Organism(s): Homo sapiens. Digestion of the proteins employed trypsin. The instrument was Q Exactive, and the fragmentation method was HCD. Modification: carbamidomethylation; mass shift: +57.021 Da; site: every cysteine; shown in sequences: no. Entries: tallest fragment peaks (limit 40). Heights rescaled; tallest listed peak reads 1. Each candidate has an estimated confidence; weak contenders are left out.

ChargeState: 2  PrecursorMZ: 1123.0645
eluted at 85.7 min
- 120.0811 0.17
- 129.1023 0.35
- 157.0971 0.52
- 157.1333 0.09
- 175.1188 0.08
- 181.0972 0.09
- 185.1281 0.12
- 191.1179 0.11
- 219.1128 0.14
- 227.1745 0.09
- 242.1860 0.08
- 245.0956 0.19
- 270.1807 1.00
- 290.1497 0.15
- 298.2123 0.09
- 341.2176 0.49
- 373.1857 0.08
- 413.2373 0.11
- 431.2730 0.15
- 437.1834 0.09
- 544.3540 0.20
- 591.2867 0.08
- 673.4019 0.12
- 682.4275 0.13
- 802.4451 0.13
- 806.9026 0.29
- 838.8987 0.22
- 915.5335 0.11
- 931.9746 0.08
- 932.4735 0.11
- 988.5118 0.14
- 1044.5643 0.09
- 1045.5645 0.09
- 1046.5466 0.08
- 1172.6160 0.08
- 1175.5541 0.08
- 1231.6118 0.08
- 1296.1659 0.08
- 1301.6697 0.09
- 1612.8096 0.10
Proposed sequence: [Carbamyl]-LLALDPM[Oxidation]MEQEIEEIRQK
Reliability: 50%
Runners-up: [Carbamyl]-LLALDPMM[Oxidation]EQEIEEIRQK [40%]
The peaks do not settle the modification site.
From protein: Serine/threonine-protein kinase 4 (STK4, Q13043)
Position in protein: 448-465
Protein's organism: Homo sapiens
Precursor neutral mass: 2244.114 Da
Ion assignments for the leading candidate:
- 431.2730: y3
- 544.3540: y4
- 673.4019: y5
- 802.4451: y6
- 915.5335: y7
- 1044.5643: y8
- 1172.6160: y9
- 1301.6697: y10
- 838.8987: y13++
- 157.0971: b1
- 270.1807: b2
- 341.2176: b3
- 806.9026: y13-CH4SO++
- 129.1023: a1
- 242.1860: a2
- 157.1333: int(LA-CO)
- 185.1281: int(LA)
- 245.0956: int(PM[Oxidation])
- 298.2123: int(LAL)
- 413.2373: int(LALD)
- 1045.5645: y8 iso1